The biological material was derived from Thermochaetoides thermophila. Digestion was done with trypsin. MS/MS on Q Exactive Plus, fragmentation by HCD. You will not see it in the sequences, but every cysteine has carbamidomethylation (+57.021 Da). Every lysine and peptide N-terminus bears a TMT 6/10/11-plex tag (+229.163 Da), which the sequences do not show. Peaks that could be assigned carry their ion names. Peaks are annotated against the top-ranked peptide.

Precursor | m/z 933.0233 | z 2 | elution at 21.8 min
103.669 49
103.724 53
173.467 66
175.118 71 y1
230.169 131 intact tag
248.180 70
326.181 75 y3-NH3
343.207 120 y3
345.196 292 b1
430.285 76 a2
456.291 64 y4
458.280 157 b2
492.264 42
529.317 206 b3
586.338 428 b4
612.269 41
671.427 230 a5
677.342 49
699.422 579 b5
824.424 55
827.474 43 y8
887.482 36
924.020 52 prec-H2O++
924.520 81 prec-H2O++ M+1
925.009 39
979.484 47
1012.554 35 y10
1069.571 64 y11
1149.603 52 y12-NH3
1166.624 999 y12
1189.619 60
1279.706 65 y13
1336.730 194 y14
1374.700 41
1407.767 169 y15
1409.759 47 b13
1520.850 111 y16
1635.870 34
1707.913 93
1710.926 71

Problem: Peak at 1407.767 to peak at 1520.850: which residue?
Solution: Observed 113.083, residue mass 113.084, matched to leucine or isoleucine (L/I).

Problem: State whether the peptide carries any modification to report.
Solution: No.

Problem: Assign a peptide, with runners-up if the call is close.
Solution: DLAGLPGGQGSQVLPAR (99%)
Likely also present: FDGQPLPTYTGPTSR [z=2] - b2 492.264, b4 677.342, b6 887.482, y9 979.484, y11 1189.619, y13 1374.700